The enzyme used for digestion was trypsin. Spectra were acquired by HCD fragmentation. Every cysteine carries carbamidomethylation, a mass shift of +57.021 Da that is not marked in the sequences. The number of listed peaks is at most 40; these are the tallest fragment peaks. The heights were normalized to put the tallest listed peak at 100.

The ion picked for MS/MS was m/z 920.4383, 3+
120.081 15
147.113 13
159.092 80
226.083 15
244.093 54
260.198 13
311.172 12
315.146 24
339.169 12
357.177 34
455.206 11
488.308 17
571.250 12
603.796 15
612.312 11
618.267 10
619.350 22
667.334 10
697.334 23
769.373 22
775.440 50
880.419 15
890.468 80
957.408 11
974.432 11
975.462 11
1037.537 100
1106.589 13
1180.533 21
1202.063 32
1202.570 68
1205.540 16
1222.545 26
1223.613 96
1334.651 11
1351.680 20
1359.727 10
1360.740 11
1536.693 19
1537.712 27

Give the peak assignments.
147.113 = y1 +K, 260.198 = y2 +L, 488.308 = y4 +EV, 619.350 = y5 +M, 775.440 = y7 +GV, 890.468 = y8 +D, 1037.537 = y9 +F, 1223.613 = y10 +W, 612.312 = y10++, 1351.680 = y11 +Q, 769.373 = y12++ +W, 1202.063 = y19++, 244.093 = b2 +EN, 357.177 = b3 +L, 697.334 = b6 +PGW, 974.432 = b8 +NY, 1222.545 = b10 +TF, 1536.693 = b12 +WQ, 603.796 = y10-NH3++, 1334.651 = y11-NH3, 667.334 = y11-H2O++, 226.083 = b2-H2O, 339.169 = b3-H2O, 957.408 = b8-NH3, 1205.540 = b10-NH3, 315.146 = WQ internal, 455.206 = PGWN internal, 618.267 = PGWNY internal, 120.081 = immonium F, 159.092 = immonium W, 1202.570 = y19++ isotope

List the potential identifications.
ENLPGWNYTFWQWFDGVMEVLK
P(correct): 99%

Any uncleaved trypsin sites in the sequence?
Missed sites: 0.

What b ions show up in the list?
b2, b3, b6, b8, b10 and b12.

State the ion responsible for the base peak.
It is y9 at m/z 1037.537: the last 9 residues (FDGVMEVLK), charge 1+.